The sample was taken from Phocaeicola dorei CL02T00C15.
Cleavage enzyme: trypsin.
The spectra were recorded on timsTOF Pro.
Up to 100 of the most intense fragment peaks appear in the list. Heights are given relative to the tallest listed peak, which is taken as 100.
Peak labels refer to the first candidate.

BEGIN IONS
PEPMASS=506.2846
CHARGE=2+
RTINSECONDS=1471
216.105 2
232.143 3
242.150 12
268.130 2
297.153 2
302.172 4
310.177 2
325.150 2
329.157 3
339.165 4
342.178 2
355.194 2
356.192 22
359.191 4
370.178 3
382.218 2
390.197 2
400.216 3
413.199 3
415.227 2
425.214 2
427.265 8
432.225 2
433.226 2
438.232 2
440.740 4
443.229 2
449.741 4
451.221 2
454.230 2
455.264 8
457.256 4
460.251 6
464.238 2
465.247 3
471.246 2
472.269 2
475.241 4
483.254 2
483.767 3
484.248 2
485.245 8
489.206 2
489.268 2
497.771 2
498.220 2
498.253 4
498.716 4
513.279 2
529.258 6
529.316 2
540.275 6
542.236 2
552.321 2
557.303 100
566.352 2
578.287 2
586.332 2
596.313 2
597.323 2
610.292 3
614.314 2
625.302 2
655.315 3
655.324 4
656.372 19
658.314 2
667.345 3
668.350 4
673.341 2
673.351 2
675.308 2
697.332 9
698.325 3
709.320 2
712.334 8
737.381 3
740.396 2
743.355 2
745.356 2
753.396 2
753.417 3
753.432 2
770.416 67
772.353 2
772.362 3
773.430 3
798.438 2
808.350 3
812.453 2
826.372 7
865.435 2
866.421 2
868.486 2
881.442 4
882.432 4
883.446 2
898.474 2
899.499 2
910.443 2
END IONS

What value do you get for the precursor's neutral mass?
Taking the proton mass 1.00728 off the m/z and then multiplying by 2 gives 1010.555 Da.

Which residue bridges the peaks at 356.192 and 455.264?
The gap equals 99.072 and corresponds to valine (V), which has a residue mass of 99.068.

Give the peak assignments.
b2 242.15 | b3-NH3 339.17 | y3-NH3 342.18 | b3 356.19 | a4 427.27 | b4-NH3 438.23 | y8-H2O^2 440.74 | y4-NH3 443.23 | y8^2 449.74 | b4 455.26 | y4 460.25 | parent-NH3^2 497.77 | y5-NH3 540.28 | y5 557.30 | y6 656.37 | b7 740.40 | y7-NH3 753.40 | y7 770.42 | y8-NH3 881.44 | y8 898.47

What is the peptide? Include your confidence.
LQNVPTSPR [very high, 99%]

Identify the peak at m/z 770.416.
At m/z 770.416 the ion is y7, which denotes the last 7 residues (NVPTSPR), charge 1+.